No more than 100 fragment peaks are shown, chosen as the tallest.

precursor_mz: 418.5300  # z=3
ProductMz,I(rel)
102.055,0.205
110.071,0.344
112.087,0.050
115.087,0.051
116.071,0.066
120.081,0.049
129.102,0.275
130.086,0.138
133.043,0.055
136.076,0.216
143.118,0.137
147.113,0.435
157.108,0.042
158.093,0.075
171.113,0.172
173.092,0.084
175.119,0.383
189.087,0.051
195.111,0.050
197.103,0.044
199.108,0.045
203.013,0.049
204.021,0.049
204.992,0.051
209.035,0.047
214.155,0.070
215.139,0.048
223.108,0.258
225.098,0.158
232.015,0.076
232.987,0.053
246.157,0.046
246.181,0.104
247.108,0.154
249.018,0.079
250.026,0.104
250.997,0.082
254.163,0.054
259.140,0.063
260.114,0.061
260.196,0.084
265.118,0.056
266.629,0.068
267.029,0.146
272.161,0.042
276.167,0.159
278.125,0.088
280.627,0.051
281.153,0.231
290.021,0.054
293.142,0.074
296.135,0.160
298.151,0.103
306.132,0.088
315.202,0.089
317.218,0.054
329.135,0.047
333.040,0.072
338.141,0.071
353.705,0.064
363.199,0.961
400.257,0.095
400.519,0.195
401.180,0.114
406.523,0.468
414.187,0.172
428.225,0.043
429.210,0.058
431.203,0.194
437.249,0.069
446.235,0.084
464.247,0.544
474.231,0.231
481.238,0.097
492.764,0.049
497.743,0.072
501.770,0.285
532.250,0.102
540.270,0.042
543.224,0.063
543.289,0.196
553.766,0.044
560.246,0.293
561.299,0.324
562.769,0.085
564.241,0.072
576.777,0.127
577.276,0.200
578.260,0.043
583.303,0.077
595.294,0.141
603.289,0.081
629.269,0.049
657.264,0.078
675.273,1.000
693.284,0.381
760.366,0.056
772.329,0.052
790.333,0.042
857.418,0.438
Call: EYREDPTSTR
Certainty: 0.99
Theoretical neutral mass: 1252.5684 Da | Mass error: -0.2 ppm | Intensity explained: 45% | Backbone bonds with an ion: 8 of 9 | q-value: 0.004 | Observed mass: 1252.568 Da | Order not fixed by the main ion series: R3-E4
Fragment ions: y1 +R = 175.119 | y2 +T = 276.167 | y3 +S = 363.199 | y4 +T = 464.247 | y5 +P = 561.299 | y5++ = 281.153 | y8++ +RED = 481.238 | y9++ +Y = 562.769 | b4 = 578.260 | b5 +D = 693.284 | b6 +P = 790.333 | y1-H2O = 157.108 | y1-NH3 = 158.093 | y2-NH3 = 259.140 | y4-H2O = 446.235 | y5-H2O = 543.289 | y9-H2O++ = 553.766 | b3-H2O = 431.203 | b4-H2O = 560.246 | b4-H2O++ = 280.627 | b5-H2O = 675.273 | b5-H2O++ = 338.141 | b6-H2O = 772.329 | a1 = 102.055 | a2 = 265.118 | internal-PT-CO = 171.113 | internal-TS = 189.087 | internal-PT = 199.108 | internal-RED = 401.180 | internal-YRED = 564.241 | imm. R-NH3 = 112.087 | imm. Y = 136.076

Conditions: The proteins were cleaved with trypsin. Peptides were fragmented with HCD and the spectra were recorded on Orbitrap Exploris 480.